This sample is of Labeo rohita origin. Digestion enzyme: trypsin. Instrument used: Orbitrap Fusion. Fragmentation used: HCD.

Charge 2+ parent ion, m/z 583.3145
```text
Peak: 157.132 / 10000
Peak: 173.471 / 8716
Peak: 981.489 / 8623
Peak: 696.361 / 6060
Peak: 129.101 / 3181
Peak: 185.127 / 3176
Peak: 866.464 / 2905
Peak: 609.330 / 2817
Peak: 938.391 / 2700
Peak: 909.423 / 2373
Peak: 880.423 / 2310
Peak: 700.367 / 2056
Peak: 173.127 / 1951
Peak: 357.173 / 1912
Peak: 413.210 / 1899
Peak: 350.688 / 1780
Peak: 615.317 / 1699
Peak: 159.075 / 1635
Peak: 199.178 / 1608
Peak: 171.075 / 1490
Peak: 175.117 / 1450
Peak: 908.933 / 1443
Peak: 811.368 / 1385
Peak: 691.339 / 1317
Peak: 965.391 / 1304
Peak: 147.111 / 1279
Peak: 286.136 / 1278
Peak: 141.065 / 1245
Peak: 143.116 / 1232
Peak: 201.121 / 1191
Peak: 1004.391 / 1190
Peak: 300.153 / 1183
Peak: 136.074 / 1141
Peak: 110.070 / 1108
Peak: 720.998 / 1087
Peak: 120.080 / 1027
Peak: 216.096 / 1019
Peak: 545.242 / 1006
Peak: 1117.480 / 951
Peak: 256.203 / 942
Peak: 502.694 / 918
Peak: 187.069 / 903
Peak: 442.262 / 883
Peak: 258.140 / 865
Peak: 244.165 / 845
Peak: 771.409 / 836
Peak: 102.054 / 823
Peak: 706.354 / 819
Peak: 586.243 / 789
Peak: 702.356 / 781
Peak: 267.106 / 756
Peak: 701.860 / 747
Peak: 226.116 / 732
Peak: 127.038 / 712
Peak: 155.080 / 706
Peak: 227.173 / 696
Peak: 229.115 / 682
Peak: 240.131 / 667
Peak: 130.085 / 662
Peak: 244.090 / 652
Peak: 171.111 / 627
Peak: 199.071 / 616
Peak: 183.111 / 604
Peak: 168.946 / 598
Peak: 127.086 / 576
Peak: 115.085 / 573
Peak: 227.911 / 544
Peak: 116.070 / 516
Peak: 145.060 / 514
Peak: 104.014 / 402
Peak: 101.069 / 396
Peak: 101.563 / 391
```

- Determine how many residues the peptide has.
  It has 11 residues.

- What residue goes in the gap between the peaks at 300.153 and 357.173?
  The observed gap, 57.020, agrees with the residue mass of glycine (G), 57.021.

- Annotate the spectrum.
  147.111 is y1 +K | 413.210 is y3 +HE | 609.330 is y5 +PV | 696.361 is y6 +S | 866.464 is y8 +GI | 981.489 is y9 +D | 185.127 is b2 +AI | 300.153 is b3 +D | 357.173 is b4 +G | 129.101 is y1-H2O | 130.085 is y1-NH3 | 258.140 is y2-H2O | 157.132 is a2 | 286.136 is internal IDG | 102.054 is imm. E | 110.070 is imm. H

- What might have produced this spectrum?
  AIDGISPVHEK, 99%

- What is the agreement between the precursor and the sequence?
  The mass error is +0.5 ppm, as the calculated m/z is 583.3142.

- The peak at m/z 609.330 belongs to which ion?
  That's y5 at m/z 609.330, in other words the last 5 residues (PVHEK), charge 1+.

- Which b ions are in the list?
  b2, b3 and b4.

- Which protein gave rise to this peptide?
  Lysosome membrane 2-like protein (ROHU_009583, A0A498M7K2), residues 350 to 360.